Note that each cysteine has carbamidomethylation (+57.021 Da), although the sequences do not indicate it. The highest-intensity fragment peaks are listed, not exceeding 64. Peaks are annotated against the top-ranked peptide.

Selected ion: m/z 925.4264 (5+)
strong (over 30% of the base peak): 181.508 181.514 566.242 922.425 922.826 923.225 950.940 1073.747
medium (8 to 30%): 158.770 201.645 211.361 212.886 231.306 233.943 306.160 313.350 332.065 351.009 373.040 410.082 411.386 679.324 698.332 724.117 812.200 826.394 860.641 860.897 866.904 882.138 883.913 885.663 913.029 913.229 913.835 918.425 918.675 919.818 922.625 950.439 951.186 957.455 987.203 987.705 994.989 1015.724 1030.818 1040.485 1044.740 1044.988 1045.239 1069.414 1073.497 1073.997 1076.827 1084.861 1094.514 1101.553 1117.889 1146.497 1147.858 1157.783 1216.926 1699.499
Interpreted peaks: 306.160 [a2], 566.242 [y5], 679.324 [y6], 698.332 [y12++], 826.394 [y7], 1076.827 [b26+++], 1101.553 [y19++]
Best candidate: WFDPNHSDQM(+15.99)VQEFREEVMTLADLRHPNVMQFLGACMK - less likely; or WFDPNHSDQMVQEFREEVM(+15.99)TLADLRHPNVMQFLGACMK - less likely
The fragments leave the site open.
Observed mass: 4622.096 Da

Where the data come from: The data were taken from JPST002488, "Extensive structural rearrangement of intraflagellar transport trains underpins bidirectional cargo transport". Origin (species): Chlamydomonas reinhardtii. Recorded for this sample: strain: CC-4422 (dhc1b-3, mt+); genotype: dhc1b-3 temperature-sensitive dynein-2 heavy chain mutant; material: cilia; treatment: 34 °C for 10 hours, in situ DSSO cross-linking; medium: Tris-acetate-phosphate (TAP); extract: DSSO cross-linked peptides, size exclusion chromatography fraction; fraction: SEC A4. The enzyme used for digestion was trypsin. The instrument in this experiment was Orbitrap Eclipse.